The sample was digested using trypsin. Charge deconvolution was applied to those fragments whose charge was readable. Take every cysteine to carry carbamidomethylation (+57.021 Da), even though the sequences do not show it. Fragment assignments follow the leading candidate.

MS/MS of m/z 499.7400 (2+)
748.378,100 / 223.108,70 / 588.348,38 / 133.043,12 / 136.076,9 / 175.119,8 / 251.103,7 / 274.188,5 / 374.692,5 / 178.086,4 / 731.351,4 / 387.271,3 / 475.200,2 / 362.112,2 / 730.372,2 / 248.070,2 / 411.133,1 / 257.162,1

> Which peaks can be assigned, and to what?
ion	m/z
y1	175.119
y2	274.188
y3	387.271
y5	588.348
y6	748.378
y6++	374.692
b2	251.103
b3	411.133
y2-NH3	257.162
y6-H2O	730.372
y6-NH3	731.351
a2	223.108
int(CS)	248.070
int(CSN)	362.112
int(CSNI)	475.200
imm. C(cam)	133.043
imm. Y	136.076

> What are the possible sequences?
#1 SYCSNIVR [99%]

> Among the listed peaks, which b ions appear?
b2 and b3.

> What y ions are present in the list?
y1, y2, y3, y5 and y6.

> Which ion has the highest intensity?
The peak at m/z 748.378 is assigned to y6, which represents the last 6 residues (CSNIVR), charge 1+.

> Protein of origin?
FACT complex subunit (LOC118267073, A0A9R0E4E5, Spodoptera frugiperda), residues 285 to 292; the same sequence is also encoded elsewhere (other genes: 2).